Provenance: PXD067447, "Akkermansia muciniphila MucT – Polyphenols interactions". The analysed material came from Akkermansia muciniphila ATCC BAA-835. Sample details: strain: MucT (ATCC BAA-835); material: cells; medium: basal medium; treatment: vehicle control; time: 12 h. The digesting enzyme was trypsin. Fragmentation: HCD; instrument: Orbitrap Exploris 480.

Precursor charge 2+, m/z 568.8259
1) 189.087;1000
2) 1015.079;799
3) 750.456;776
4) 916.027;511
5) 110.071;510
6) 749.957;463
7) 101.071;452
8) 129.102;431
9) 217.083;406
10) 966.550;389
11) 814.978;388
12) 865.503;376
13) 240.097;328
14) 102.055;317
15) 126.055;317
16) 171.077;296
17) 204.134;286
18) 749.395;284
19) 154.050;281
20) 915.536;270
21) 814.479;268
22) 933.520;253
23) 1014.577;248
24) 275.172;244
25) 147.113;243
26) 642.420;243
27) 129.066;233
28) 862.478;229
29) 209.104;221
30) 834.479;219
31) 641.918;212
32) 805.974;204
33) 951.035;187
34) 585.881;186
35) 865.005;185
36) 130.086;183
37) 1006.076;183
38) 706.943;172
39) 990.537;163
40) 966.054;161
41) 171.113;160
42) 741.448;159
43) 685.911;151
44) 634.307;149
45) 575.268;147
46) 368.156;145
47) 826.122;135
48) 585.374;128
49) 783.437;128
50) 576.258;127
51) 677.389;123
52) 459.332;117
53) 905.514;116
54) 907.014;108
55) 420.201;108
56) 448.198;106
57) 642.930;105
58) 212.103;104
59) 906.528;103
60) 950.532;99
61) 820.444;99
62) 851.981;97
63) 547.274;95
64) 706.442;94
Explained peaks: 147.11 is y1+ +K | 204.13 is y2+ +G | 275.17 is y3+ +A | 749.40 is b7+ | 862.48 is b8+ +I | 933.52 is b9+ +A | 990.54 is b10+ +G | 129.10 is y1-H2O+ | 130.09 is y1-NH3+ | 834.48 is a8+
Candidate: ARLSYASIAGK
Estimated confidence: highly likely, 90%
Formula: C50H85N15O15 | Precursor error: +2.0 ppm | Protein match: Peptidoglycan glycosyltransferase (Amuc_0514, B2UNY2) | Organism: Akkermansia muciniphila | Observed mass: 1135.637 Da | Stretches of unproven order: A1-S7